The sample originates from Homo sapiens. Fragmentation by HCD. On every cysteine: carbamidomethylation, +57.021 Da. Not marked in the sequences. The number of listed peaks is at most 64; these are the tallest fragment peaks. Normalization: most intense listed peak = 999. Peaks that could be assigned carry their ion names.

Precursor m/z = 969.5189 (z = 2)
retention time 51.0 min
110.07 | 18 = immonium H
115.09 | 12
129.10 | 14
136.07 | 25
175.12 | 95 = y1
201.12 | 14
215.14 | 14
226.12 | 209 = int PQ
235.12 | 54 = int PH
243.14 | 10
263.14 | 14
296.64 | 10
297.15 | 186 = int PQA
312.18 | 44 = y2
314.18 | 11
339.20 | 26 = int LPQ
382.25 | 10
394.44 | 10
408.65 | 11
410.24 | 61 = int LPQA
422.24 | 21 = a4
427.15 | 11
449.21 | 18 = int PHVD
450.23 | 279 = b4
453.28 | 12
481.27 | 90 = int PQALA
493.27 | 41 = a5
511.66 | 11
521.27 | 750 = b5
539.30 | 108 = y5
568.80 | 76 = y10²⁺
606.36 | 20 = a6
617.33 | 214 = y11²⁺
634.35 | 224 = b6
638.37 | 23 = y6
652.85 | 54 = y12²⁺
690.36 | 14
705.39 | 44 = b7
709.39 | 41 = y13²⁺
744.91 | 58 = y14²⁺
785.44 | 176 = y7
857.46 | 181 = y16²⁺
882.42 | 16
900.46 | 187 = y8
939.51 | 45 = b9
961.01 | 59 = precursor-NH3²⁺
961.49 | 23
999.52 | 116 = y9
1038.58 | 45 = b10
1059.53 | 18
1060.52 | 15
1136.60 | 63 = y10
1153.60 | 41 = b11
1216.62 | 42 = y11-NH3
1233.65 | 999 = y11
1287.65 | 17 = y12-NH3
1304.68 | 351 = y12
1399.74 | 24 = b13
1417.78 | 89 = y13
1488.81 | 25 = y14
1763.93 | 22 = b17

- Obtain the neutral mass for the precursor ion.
  First m/z − 1.00728, then × 2: 1937.023 Da.

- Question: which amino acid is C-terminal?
  That is arginine (R).

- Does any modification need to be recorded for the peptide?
  Yes, the peptide bears cyclisation to pyroglutamate on the N-terminus.

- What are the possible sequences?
  [Gln->pyro-Glu]-QLPQALAPHVDFVGGLHR
Confidence: 0.99